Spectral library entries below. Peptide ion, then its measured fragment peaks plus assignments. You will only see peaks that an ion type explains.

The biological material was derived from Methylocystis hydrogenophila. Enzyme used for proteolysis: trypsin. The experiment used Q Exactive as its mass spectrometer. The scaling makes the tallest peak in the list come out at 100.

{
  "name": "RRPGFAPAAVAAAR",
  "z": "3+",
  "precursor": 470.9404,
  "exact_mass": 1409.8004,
  "ions": {"120.081": [56, "immonium F"], "141.102": [23, "int. AP-CO"], "158.093": [23, "y1-NH3"], "169.097": [41, "int. AP"], "175.119": [90, "y1"], "234.145": [22, "b4++"], "343.198": [40, "b6++"], "363.716": [65, "y8++"], "388.230": [57, "y4"], "427.243": [25, "b8++"], "462.762": [47, "b9++"], "465.266": [28, "parent-NH3+++"], "487.298": [40, "y5"], "512.296": [48, "b10++"], "547.814": [65, "b11++"], "558.336": [73, "y6"], "583.333": [65, "b12++"], "597.327": [34, "b5-NH3"], "618.852": [25, "b13++"], "629.374": [60, "y7"], "668.362": [82, "b6-NH3"], "726.426": [100, "y8"]}
}
Posterior probability: 99%

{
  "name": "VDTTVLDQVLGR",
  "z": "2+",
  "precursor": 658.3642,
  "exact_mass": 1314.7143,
  "ions": {"173.128": [6, "int. TV-CO"], "175.120": [10, "y1"], "187.108": [14, "a2"], "201.123": [7, "int. TV"], "215.103": [25, "b2"], "217.082": [9, "int. DT"], "232.140": [21, "y2"], "298.141": [6, "b3-H2O"], "316.150": [9, "b3"], "345.224": [12, "y3"], "399.187": [29, "b4-H2O"], "417.198": [9, "b4"], "444.295": [7, "y4"], "498.256": [8, "b5-H2O"], "572.352": [23, "y5"], "687.379": [40, "y6"], "800.463": [100, "y7"], "899.530": [37, "y8"], "1000.577": [21, "y9"], "1101.632": [12, "y10"], "1216.659": [8, "y11"]}
}
Posterior probability: 99%

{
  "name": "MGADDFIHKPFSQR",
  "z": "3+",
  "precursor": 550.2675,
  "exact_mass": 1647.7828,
  "ions": {"120.081": [20, "immonium F"], "161.074": [8, "a2"], "175.119": [14, "y1"], "189.069": [22, "b2"], "266.161": [20, "int. HK"], "450.247": [17, "y7++"], "580.323": [9, "y9++"], "634.331": [92, "y5"], "637.837": [14, "y10++"], "695.350": [14, "y11++"], "730.867": [19, "y12++"], "759.378": [100, "y13++"], "762.426": [29, "y6"], "899.486": [36, "y7"]}
}
Posterior probability: 99%